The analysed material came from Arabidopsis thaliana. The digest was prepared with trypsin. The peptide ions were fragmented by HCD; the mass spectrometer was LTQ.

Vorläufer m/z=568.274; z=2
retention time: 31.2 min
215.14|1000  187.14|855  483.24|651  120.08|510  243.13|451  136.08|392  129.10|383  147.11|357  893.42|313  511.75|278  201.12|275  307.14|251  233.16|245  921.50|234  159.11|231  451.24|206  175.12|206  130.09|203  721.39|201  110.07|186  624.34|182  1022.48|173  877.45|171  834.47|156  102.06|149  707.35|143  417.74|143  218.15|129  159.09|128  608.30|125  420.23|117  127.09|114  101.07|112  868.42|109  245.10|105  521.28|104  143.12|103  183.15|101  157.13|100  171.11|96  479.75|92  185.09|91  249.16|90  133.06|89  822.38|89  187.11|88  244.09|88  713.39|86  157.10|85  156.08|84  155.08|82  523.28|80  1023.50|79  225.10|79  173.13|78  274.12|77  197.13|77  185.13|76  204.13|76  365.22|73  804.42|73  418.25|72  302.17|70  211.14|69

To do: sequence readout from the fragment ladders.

The precursor sits at m/z 568.274 with charge 2+, so the neutral mass is 1134.533 Da.

y-ion series, C-terminus onward, starting at 19.018 (water plus a proton):
y1 147.11: +128.09 = K
y2 307.14: +160.03 = C(+57.02)
y3 420.23: +113.09 = L/I
y4 521.28: +101.05 = T
y5 707.35: +186.07 = W
y6 822.38: +115.03 = D
y7 893.42: +71.04 = A
Difference between MH+ and the last y ion: 242.12 = a gap that fits E + L/I, or K + N, or N + Q (order open)

Reading, N- to C-terminus: [gap 242.12]ADWTLC[Carbamidomethyl]K (unresolved stretches are given as masses). L = Leu or Ile.

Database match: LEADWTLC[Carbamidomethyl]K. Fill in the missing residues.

The gap of 242.12 is LE, calculated 242.127.
The peptide's calculated mass is 1134.538 Da.

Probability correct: 99%
Assigned peaks: y1 at 147.11, y2 at 307.14, y3 at 420.23, y4 at 521.28, y5 at 707.35, y6 at 822.38, y7 at 893.42, b2 at 243.13, y1-H2O at 129.10, y1-NH3 at 130.09, a2 at 215.14, immonium E at 102.06, immonium W at 159.09
Likely co-fragmented peptide: IGPM[Oxidation]LNEFAK (2+, m/z 568.29): b2 at 171.11, y2 at 218.15, y3 at 365.22, y5 at 608.30, y6 at 721.39, y7 at 868.42